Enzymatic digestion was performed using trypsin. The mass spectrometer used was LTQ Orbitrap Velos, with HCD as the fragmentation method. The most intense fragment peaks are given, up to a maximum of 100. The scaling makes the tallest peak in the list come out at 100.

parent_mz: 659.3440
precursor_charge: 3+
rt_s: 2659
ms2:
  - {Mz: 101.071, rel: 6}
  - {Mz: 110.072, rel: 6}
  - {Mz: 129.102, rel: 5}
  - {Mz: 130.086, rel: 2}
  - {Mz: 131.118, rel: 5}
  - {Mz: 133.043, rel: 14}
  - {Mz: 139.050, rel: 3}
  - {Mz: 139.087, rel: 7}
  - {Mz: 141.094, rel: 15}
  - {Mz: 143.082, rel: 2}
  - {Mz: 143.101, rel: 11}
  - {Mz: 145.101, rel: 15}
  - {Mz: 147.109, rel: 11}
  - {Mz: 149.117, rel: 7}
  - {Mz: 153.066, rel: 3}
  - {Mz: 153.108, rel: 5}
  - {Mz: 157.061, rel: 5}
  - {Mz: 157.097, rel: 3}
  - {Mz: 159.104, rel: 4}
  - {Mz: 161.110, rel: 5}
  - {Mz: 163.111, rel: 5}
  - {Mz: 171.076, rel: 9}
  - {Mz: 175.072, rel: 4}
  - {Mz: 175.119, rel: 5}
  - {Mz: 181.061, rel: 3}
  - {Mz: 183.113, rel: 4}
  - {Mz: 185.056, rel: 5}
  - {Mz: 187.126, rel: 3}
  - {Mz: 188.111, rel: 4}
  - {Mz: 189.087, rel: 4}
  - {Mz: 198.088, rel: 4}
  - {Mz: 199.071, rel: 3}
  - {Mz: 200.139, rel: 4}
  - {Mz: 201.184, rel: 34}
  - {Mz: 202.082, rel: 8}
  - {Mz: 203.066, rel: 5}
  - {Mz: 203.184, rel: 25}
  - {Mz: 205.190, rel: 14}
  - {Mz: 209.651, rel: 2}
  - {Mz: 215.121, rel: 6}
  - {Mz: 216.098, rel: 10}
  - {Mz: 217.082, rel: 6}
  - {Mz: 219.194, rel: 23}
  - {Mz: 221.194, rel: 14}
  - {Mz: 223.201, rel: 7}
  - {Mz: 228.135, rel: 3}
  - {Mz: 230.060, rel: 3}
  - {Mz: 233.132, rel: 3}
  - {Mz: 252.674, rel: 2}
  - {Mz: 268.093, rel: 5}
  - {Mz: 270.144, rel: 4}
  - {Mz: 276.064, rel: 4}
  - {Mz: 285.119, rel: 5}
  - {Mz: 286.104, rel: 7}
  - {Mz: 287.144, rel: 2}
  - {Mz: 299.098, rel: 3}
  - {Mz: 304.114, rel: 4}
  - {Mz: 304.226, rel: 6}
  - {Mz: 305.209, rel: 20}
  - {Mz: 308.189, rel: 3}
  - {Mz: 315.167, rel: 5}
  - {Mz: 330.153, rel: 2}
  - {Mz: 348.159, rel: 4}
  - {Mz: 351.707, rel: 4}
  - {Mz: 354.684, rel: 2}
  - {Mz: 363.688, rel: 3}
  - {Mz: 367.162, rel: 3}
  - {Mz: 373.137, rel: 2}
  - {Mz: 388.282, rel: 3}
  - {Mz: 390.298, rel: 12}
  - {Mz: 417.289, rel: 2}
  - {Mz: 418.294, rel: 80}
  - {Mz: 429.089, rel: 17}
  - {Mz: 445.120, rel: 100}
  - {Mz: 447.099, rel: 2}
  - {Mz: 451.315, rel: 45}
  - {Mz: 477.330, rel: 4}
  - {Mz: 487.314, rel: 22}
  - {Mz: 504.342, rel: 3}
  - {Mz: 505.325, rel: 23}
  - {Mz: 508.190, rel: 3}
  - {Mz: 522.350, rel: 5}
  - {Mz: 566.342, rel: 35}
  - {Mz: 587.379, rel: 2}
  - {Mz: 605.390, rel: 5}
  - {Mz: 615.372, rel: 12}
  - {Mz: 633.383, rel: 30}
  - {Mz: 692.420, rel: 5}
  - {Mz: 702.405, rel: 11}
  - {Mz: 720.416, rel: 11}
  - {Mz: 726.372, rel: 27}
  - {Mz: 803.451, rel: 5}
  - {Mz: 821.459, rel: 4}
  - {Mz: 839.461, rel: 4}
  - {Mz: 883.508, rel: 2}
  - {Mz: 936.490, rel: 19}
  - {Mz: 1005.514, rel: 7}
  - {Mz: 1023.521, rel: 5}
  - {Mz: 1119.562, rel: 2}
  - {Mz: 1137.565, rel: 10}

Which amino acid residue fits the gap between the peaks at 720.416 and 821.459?
The separation is 101.043, consistent with threonine (T) at residue mass 101.048.

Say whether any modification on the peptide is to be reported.
The answer is yes: an iTRAQ 8-plex tag on the N-terminus, carbamidomethylation on C10 and an iTRAQ 8-plex tag on K12.

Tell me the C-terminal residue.
Lysine, symbol K.

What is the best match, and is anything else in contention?
[+304.2054]-LSQSTDSNLC[+57.0215]DK[+304.2054]
How sure: 0.99
Lower-ranked matches: none close

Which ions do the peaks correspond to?
101.071 is Q immonium, 133.043 is C(cam) immonium, 286.104 is internal STD-18, 304.114 is internal STD, 305.209 is tag ion, 315.167 is internal SNL, 354.684 is y3-18^2+, 363.688 is y3^2+, 390.298 is a1, 418.294 is b1, 451.315 is y1, 477.330 is a2, 487.314 is b2-18, 505.325 is b2, 566.342 is y2, 605.390 is a3, 615.372 is b3-18, 633.383 is b3, 692.420 is a4, 702.405 is b4-18, 720.416 is b4, 726.372 is y3, 803.451 is b5-18, 821.459 is b5, 839.461 is y4, 936.490 is b6, 1005.514 is b7-18, 1023.521 is b7, 1119.562 is b8-18, 1137.565 is b8

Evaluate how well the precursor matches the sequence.
Theory gives m/z 659.3453; the error is then -2.0 ppm.

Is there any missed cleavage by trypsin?
The peptide contains none.